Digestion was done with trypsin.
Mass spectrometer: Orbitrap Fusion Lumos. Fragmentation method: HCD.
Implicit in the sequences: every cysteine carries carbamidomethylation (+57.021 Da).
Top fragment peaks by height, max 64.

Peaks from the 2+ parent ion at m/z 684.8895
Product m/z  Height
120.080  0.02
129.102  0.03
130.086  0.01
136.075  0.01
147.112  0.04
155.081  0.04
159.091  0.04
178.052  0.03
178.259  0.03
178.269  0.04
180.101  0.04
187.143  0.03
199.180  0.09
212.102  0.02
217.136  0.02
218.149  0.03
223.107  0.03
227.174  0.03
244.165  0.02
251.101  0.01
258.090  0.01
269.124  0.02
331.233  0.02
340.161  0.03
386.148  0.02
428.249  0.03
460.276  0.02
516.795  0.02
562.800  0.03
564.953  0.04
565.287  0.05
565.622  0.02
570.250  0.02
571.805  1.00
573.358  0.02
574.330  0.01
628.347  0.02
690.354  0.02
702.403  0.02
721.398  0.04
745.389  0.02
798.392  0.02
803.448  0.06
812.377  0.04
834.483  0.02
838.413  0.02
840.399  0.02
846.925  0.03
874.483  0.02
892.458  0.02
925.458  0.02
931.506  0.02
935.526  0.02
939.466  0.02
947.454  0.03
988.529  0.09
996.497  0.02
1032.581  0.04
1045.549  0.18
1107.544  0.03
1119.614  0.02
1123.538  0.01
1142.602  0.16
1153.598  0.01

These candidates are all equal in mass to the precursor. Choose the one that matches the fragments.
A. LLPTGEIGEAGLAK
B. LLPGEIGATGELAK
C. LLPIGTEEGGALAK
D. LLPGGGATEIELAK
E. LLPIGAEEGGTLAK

D, i.e. LLPGGGATEIELAK. Counting the matched b and y ions gives 8 for A, 10 for B, 8 for C, 15 for D and 8 for E.

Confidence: high
Marked peaks: y1-H2O+ at 129.102, y1-NH3+ at 130.086, y1+ at 147.112, int. PG at 155.081, a2+ at 199.180, int. PGG at 212.102, y2+ at 218.149, b2+ at 227.174, int. PGGG at 269.124, y3+ at 331.233, int. PGGGA at 340.161, y4+ at 460.276, y12-H2O++ at 562.800, y12++ at 571.805, y5+ at 573.358, y13++ at 628.347, y6+ at 702.403, y7+ at 803.448, y8+ at 874.483, y9+ at 931.506, y10+ at 988.529, y11+ at 1045.549, y12+ at 1142.602
Probably co-isolated: IM[Oxidation]NTFSVMPSPK/2 at m/z 684.34, with y2+ at 244.165, y4+ at 428.249, y7+ at 745.389, y8+ at 892.458, y10+ at 1107.544